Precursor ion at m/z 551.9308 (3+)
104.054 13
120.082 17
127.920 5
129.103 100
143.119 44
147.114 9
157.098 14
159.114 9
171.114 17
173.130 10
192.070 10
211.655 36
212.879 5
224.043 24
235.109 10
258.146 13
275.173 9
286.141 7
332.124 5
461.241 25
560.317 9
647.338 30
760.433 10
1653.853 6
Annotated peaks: 147.11 is y1 +K; 275.17 is y2 +Q; 461.24 is y4 +GE; 647.34 is y6 +SV; 760.43 is y7 +L; 171.11 is b2 +GL; 286.14 is b3 +D; 129.10 is y1-H2O; 143.12 is a2; 258.15 is a3; 157.10 is int(VG); 235.11 is int(FS); 104.05 is immonium M; 120.08 is immonium F
Call: GLDFSENMLSVGEQK
Est. probability: 0.99
Not ruled out: -
Calculated mass: 1652.7716 Da | Explained intensity: 73% | Bond coverage: 7 of 14 | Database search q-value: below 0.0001 | Protein match: Demethylmenaquinone methyltransferase (menG, P31113) | Protein positions: 77-91 | Organism: Bacillus subtilis | Stretches of unproven order: G1-L2, F4-M8, S10-V11, G12-E13

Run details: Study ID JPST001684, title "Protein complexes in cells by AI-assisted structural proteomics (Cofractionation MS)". The sample comes from Bacillus subtilis subsp. subtilis str. 168. Experimental condition: strain: 168. Protease: trypsin. Instrument of acquisition: Q Exactive.